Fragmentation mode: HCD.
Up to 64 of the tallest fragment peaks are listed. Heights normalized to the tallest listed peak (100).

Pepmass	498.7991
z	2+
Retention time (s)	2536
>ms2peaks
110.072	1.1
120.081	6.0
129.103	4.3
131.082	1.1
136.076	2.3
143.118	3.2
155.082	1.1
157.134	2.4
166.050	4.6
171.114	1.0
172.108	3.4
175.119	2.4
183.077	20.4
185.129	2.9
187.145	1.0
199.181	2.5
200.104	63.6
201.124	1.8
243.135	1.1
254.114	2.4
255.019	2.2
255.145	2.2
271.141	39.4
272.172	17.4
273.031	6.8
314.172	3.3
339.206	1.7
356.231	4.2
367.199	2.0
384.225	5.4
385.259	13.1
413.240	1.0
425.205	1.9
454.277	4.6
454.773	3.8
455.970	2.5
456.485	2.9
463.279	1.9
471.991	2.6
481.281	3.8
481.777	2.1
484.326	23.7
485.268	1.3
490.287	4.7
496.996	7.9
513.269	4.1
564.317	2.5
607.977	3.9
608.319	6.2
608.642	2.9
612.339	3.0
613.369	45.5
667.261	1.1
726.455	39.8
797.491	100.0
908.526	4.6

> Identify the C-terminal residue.
Arginine, written R.

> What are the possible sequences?
#1 AQALEVIPR [99%]

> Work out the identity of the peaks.
157.134 AL-CO internal, 172.108 a2, 175.119 y1, 183.077 b2-NH3, 185.129 AL internal, 200.104 b2, 243.135 LE internal, 254.114 b3-NH3, 255.145 y2-NH3, 271.141 b3, 272.172 y2, 314.172 ALE internal, 356.231 a4, 367.199 b4-NH3, 384.225 b4, 385.259 y3, 413.240 ALEV internal, 454.277 y8-H2O++, 463.279 y8++, 484.326 y4, 490.287 precursor-NH3++, 513.269 b5, 612.339 b6, 613.369 y5, 726.455 y6, 797.491 y7, 908.526 y8-NH3